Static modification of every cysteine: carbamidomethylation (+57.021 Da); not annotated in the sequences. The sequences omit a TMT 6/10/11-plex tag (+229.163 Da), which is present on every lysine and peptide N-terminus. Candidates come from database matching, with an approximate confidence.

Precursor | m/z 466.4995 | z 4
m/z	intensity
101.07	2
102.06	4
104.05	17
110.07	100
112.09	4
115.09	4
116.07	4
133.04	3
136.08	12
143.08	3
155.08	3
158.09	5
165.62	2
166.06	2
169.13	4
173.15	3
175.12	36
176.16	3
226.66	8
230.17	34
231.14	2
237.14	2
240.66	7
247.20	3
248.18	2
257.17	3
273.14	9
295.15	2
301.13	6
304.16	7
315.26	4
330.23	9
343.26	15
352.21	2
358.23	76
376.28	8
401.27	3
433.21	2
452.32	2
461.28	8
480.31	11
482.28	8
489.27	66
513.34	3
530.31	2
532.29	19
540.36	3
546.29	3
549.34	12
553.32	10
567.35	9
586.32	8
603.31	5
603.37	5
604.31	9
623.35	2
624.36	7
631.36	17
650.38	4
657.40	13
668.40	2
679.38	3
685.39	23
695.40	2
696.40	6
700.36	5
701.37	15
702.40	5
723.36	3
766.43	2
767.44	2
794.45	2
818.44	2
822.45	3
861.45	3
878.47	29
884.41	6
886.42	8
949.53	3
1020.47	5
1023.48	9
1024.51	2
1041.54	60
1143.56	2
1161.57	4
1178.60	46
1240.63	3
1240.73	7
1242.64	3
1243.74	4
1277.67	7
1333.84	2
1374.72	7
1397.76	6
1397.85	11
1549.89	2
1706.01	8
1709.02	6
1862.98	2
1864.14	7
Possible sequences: {"QMPVHYGCKER": 0.99}
Mods: only the fixed ones
Theoretical neutral mass: 1861.9697 Da
Error: -0.4 ppm
Share of listed intensity explained: 63%
Bonds covered: 8 of 10
Source protein: 2-oxoisovalerate dehydrogenase subunit alpha, mitochondrial (BCKDHA, P12694)
Protein positions: 190-200
Matched peaks: [(175.12, "y1"), (304.16, "y2"), (878.47, "y5"), (1041.54, "y6"), (1178.60, "y7"), (1277.67, "y8"), (1374.72, "y9"), (358.23, "b1"), (489.27, "b2"), (586.32, "b3"), (685.39, "b4"), (822.45, "b5"), (158.09, "y1-NH3"), (861.45, "y5-NH3"), (1161.57, "y7-NH3"), (330.23, "a1"), (461.28, "a2"), (657.40, "a4"), (794.45, "a5"), (1862.98, "prec"), (237.14, "int VH"), (273.14, "int HY-CO"), (301.13, "int HY"), (101.07, "Q immonium"), (102.06, "E immonium"), (104.05, "M immonium"), (110.07, "H immonium"), (112.09, "R-NH3 immonium"), (133.04, "C(cam) immonium"), (136.08, "Y immonium"), (230.17, "intact tag")]

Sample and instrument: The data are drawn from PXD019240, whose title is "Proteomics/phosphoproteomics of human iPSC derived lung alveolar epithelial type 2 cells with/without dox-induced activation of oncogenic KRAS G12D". Organism of origin: Homo sapiens. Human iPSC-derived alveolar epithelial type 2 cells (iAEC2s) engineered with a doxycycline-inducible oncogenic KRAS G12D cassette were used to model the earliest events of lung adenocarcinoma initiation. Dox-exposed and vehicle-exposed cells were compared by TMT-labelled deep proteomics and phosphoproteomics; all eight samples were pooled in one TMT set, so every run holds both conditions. Sample details: strain: iPSC line with NKX2-1 GFP and SFTPC tdTomato reporters; material: iPSC-derived alveolar epithelial type 2 cells; genotype: doxycycline-inducible KRAS G12D in AAVS1; extract: whole proteome; tmt mix: doxycycline vs vehicle. Cleaved with trypsin. The peptides were measured on Q Exactive HF-X. The peak lists were processed by MaxQuant, which moves fragments of known charge to their 1+ m/z.